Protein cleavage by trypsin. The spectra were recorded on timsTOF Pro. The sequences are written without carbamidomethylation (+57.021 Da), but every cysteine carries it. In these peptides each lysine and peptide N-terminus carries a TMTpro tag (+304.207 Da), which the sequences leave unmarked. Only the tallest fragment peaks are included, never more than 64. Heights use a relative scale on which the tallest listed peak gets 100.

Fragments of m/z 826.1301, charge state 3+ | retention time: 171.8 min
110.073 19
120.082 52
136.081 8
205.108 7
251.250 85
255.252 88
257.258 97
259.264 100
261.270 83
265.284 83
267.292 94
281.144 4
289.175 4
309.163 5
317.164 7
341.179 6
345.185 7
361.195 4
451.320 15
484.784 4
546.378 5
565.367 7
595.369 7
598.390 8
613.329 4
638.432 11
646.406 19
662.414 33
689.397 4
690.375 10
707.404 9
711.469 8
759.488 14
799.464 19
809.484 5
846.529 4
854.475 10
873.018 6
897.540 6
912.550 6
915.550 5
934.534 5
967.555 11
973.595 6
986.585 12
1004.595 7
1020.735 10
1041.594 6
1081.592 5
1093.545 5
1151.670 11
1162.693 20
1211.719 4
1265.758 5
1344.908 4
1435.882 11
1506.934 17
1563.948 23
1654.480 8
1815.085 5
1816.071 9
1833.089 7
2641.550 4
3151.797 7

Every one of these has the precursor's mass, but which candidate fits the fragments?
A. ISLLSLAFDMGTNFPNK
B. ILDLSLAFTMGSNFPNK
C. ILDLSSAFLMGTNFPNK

Final answer: C, ILDLSSAFLMGTNFPNK.

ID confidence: 0.99
Assigned peaks: 120.08 F immonium, 662.41 y(3), 646.41 b(3), 451.32 y(1), 759.49 b(4), 986.59 b(7)-H2O, 1151.67 b(8), 565.37 y(2), 1004.60 b(7), 1081.59 y(7), 915.55 b(6)-H2O, 809.48 y(4), 846.53 b(5)